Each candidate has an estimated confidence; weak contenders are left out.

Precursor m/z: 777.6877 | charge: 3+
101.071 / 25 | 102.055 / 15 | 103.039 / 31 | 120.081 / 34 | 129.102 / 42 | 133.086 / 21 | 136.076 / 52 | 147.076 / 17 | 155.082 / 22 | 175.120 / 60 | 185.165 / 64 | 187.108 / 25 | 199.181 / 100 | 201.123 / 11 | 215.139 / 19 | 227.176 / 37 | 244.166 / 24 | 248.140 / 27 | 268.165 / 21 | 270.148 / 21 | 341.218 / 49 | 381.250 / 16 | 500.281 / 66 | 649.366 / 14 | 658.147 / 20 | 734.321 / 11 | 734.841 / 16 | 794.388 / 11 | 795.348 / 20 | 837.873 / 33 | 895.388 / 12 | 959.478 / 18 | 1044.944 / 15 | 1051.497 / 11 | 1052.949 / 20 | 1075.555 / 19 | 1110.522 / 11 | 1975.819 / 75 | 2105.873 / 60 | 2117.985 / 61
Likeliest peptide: LLEGEDAHLSSSQFSSGSQSSR, carrying a sodium ion in place of a proton (+21.982 Da) at an undetermined site - 40%; something unlisted - 60%
Neutral mass: 2330.041 Da
Matched peaks:
ion	m/z
a2	199.181
y19	1975.819
y1	175.120
b2	227.176
imm(F)	120.081
imm(Q)	101.071
y8	795.348
y20++	1052.949
imm(E)	102.055
y17++	895.388

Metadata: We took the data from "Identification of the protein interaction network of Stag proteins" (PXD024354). The sample was prepared from Homo sapiens. Protease used: trypsin. MS/MS acquired on Q Exactive. The peak lists were processed by MaxQuant, which moves fragments of known charge to their 1+ m/z.